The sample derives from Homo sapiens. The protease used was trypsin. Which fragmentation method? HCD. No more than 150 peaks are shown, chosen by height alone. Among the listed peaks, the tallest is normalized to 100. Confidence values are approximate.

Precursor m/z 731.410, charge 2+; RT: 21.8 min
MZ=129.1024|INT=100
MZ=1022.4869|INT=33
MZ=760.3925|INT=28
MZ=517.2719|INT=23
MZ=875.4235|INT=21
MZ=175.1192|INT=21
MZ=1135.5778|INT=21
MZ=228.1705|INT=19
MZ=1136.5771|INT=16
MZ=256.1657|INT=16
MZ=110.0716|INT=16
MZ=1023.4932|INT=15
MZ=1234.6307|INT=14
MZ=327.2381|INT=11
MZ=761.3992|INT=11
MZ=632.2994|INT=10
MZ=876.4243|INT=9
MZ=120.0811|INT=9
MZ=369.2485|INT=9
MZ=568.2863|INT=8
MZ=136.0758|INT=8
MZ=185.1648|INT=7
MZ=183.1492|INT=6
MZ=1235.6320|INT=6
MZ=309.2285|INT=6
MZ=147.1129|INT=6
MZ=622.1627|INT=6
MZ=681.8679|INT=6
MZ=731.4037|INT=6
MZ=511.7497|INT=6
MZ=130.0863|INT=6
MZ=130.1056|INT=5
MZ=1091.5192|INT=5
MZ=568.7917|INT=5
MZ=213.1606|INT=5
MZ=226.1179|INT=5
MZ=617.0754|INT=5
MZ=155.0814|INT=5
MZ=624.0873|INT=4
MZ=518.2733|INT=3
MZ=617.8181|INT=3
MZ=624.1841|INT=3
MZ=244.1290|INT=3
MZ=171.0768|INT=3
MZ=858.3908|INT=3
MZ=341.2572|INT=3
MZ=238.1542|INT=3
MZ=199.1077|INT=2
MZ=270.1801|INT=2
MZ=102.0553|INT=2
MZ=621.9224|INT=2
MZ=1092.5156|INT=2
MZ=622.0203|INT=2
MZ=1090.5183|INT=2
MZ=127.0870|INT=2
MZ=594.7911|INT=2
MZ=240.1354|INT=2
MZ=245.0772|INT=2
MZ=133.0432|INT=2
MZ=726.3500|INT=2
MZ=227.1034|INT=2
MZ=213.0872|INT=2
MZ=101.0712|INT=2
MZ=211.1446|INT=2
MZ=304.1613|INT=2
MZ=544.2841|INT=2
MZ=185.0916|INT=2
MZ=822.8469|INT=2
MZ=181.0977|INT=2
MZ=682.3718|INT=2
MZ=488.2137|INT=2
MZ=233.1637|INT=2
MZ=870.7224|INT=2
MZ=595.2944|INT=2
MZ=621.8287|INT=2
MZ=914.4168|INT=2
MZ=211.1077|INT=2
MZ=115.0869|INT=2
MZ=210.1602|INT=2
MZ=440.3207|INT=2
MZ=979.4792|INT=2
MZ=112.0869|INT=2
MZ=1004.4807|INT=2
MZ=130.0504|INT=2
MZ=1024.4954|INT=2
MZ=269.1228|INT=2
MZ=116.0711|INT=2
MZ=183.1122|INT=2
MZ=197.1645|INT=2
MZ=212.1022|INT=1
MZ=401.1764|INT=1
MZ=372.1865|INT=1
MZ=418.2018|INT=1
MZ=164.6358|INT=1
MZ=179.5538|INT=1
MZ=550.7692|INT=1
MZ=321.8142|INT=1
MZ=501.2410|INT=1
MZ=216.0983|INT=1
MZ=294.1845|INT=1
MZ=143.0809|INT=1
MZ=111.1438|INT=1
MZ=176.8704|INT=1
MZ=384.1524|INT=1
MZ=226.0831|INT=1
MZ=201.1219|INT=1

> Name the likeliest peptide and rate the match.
{"VKVLFDKDVNER": "firm"}

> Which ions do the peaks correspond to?
1022.4869	y8
760.3925	y6
517.2719	y4
875.4235	y7
175.1192	y1
1135.5778	y9
228.1705	b2
1136.5771	y9 13C
1023.4932	y8 13C
1234.6307	y10
327.2381	b3
761.3992	y6 13C
632.2994	y5
876.4243	y7 13C
120.0811	Imm-F
568.2863	y9 2+
185.1648	internal VL-CO
1235.6320	y10 13C
309.2285	b3-H2O
681.8679	y11 2+
731.4037	p 2+
511.7497	y8 2+
568.7917	y9 2+ 13C
213.1606	internal VL
518.2733	y4 13C
617.8181	y10 2+
244.1290	internal DK
858.3908	y7-NH3
102.0553	Imm-E
211.1446	b2-NH3
304.1613	y2
682.3718	y11 2+ 13C
210.1602	b2-H2O
440.3207	b4
112.0869	Imm-R-NH3
1004.4807	y8-H2O
1024.4954	y8 13C2
401.1764	y3-NH3
372.1865	y6-NH3 2+
418.2018	y3

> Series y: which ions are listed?
y1, y2, y3, y4, y5, y6, y7, y8, y9, y10 and y11.